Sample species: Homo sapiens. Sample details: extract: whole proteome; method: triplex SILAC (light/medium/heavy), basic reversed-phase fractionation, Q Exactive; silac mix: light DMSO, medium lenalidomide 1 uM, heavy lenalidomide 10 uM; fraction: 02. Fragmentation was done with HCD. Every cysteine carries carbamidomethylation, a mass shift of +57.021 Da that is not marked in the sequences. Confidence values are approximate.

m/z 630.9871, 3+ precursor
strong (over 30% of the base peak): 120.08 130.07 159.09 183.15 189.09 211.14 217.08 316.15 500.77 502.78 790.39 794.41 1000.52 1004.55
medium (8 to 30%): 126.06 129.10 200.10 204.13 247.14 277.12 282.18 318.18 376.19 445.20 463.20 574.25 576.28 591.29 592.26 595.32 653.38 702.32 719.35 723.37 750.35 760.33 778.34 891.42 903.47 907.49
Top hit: SEVFEWLPLAQCINGK
Conf.: 99%
Other contenders: n/a
Modifications: only the fixed ones | Chemical formula: C86H131N21O25S | Theoretical neutral mass: 1889.9346 Da | Mass error: +2.6 ppm | Protein match: Serine/threonine-protein phosphatase 5 (PPP5C, P53041) | Organism: Homo sapiens | Measured neutral mass: 1889.939 Da | Order not shown by the fragments: S1-E2, V3-E5, C12-I13, G15-K16
Labelled peaks: {"imm F": 120.08, "y1-H2O": 129.10, "imm W": 159.09, "internal LP-CO": 183.15, "a2": 189.09, "internal AQ": 200.10, "y2": 204.13, "internal LP": 211.14, "b2": 217.08, "internal VF": 247.14, "internal FE": 277.12, "internal PLA": 282.18, "y3": 318.18, "internal EVF": 376.19, "internal FEW": 463.20, "y9^2": 500.77, "b5-H2O": 574.25, "internal FEWL": 576.28, "y5": 591.29, "b5": 592.26, "y6-NH3": 702.32, "y6": 719.35, "b6-H2O": 760.33, "b6": 778.34, "y7": 790.39, "b7": 891.42, "y8": 903.47, "y9": 1000.52}